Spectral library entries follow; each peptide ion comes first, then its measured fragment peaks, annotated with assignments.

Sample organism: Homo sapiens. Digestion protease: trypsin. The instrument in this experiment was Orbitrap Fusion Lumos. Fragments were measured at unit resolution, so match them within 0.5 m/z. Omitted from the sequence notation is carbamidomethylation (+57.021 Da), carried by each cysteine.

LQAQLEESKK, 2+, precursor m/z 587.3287
201.09 : 10
229.11 : 18
235.07 : 100
240.17 : 17
242.15 : 9 = b2
259.08 : 11
263.11 : 73
294.84 : 11
313.25 : 14 = b3
358.07 : 23
360.12 : 14
362.21 : 12 = y3
372.12 : 8
380.24 : 12
429.14 : 12
440.14 : 9
441.21 : 18 = b4
443.15 : 8
452.10 : 9
457.10 : 10
460.05 : 13
471.21 : 18
539.33 : 24
554.20 : 20 = b5
569.61 : 10
573.27 : 10
635.16 : 8
640.20 : 30
683.27 : 18 = b6
688.25 : 17
691.20 : 15
727.29 : 31
733.46 : 11 = y6
759.18 : 15
794.25 : 10 = b7-H2O
797.41 : 18
812.34 : 41 = b7
814.40 : 22
911.41 : 59
1059.48 : 14
Confidence: confident